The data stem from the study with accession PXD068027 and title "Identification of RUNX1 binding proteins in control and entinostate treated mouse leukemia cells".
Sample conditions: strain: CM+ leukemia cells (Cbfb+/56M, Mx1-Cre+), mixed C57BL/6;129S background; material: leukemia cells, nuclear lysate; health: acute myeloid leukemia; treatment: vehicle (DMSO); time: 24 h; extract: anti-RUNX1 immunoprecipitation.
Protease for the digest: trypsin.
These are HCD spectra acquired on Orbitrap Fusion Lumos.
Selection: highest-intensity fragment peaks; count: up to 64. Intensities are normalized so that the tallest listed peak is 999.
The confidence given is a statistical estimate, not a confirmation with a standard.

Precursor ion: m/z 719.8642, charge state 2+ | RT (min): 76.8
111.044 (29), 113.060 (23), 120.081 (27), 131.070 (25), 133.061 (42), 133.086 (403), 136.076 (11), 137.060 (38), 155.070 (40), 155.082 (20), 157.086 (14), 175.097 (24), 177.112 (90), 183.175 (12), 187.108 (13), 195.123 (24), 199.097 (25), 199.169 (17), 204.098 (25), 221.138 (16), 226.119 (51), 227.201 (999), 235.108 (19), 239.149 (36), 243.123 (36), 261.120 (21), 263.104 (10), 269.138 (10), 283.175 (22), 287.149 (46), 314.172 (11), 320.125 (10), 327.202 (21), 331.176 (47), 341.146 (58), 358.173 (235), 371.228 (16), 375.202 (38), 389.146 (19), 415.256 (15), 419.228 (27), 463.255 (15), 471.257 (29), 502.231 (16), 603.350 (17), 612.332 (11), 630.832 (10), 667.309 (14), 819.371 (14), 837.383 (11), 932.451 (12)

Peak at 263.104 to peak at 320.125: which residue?
The spacing of 57.021 matches glycine (G), whose residue mass is 57.021.

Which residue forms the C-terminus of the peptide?
N, that is, asparagine.

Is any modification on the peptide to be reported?
Nope.

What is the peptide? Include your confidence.
DFGSIFSTLLPGAN [99%]

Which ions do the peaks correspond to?
- 120.08: immonium F
- 133.06: y1
- 204.10: y2
- 235.11: a2
- 261.12: y3
- 263.10: b2
- 320.13: b3
- 341.15: y4-NH3
- 358.17: y4
- 389.15: b4-H2O
- 471.26: y5
- 502.23: b5-H2O
- 667.31: b6
- 837.38: b8-H2O

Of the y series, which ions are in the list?
y1, y2, y3, y4 and y5.